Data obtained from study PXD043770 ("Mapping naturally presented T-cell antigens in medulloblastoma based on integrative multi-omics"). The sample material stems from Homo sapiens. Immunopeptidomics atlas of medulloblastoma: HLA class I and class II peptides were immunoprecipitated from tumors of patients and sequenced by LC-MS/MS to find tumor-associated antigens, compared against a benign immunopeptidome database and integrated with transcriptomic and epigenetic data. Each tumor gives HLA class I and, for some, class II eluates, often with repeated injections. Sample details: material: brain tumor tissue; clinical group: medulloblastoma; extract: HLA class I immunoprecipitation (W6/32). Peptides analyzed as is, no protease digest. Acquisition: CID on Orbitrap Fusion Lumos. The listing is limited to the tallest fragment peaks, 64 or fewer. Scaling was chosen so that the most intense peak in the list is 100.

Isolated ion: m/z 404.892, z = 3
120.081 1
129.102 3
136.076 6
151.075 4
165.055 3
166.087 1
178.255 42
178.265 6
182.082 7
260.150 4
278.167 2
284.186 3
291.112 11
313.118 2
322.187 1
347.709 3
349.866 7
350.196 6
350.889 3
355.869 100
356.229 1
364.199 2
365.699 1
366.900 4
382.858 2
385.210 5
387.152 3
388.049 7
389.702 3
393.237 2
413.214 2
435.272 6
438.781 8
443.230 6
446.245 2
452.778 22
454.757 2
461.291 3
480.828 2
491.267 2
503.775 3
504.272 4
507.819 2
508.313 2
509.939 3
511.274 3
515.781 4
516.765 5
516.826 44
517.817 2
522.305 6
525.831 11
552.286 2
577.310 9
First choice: RRTNYSLRF
Conf.: good, 90%
Alternatives: none found
Modified residues: none
Formula: C53H85N19O14
Calculated mass: 1211.6523 Da
Share of listed intensity explained: 8%
Protein: Capping protein-inhibiting regulator of actin dynamics (CRACD, Q6ZU35)
Protein positions: 850-858
Taxon: Homo sapiens
Precursor neutral mass: 1211.654 Da
Peak assignments: 166.09 [y1], 322.19 [y2], 435.27 [y3], 522.31 [y4], 389.70 [b6²⁺], 446.25 [b7²⁺], 511.27 [b4-NH3], 515.78 [b8-NH3²⁺], 120.08 [imm. F], 136.08 [imm. Y]